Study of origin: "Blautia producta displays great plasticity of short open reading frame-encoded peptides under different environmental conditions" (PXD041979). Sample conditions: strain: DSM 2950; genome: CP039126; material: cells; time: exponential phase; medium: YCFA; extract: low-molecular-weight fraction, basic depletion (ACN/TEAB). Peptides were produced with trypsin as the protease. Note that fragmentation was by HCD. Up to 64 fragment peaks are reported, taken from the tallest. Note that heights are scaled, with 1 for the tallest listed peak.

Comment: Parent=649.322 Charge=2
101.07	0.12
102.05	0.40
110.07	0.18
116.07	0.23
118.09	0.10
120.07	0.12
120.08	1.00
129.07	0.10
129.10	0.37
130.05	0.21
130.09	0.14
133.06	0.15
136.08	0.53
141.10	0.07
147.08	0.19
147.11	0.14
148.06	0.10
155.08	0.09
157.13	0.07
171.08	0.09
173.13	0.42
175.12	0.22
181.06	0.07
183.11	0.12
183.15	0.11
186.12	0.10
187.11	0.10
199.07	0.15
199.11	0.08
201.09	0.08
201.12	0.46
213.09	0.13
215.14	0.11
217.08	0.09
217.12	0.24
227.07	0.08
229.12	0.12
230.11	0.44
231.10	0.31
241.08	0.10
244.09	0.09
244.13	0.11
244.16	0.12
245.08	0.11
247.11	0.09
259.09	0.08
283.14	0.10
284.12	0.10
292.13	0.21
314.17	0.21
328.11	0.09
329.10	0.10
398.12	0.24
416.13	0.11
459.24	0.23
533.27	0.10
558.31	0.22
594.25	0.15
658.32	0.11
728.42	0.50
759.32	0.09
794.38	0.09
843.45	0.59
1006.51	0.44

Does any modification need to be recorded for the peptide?
Yep: deamidation on N5.

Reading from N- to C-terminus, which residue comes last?
Arginine (R).

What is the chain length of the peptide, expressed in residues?
Peptide length = 11 residues.

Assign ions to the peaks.
110.07,imm(H)
120.08,imm(F)
136.08,imm(Y)
175.12,y1
292.13,b3
459.24,y3
558.31,y4
728.42,y6
843.45,y7
1006.51,y8

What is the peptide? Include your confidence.
SGFYN[+0.9840]GLVFHR
Est. probability: 99%

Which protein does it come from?
Peptidyl-prolyl cis-trans isomerase (GXM18_24480, A0ABX6JHR6), residues 38 to 48.

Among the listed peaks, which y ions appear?
y1, y3, y4, y6, y7 and y8.

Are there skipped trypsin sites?
None present.

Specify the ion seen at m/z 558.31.
At m/z 558.31 the ion is y4, which denotes the last 4 residues (VFHR), charge 1+.